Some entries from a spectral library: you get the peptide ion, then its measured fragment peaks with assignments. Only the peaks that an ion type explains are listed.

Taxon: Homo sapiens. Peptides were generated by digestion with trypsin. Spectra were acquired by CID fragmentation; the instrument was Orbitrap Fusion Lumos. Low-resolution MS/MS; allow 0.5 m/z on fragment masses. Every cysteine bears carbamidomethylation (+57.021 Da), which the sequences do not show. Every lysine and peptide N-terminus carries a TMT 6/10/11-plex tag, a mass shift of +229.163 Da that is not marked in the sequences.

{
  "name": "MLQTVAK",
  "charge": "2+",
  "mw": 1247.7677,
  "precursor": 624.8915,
  "peak_mz": [333.18, 361.18, 376.28, 446.33, 447.30, 474.31, 546.38, 602.51, 615.99, 647.45, 703.46, 757.48, 758.43, 759.25, 775.46, 784.45, 802.49, 873.45, 888.52],
  "relInt": [19, 47, 57, 9, 62, 64, 36, 87, 100, 58, 34, 12, 24, 7, 55, 21, 39, 39, 69],
  "ann": ["a1", "b1", "y1", "a2", "y2", "b2", "y3", "b3", "prec-H2O++", "y4", "b4", "y5-H2O", "y5-NH3", "y5-NH3 13C", "y5", "b5-H2O", "b5", "b6", "y6"]
}
ID confidence: 0.99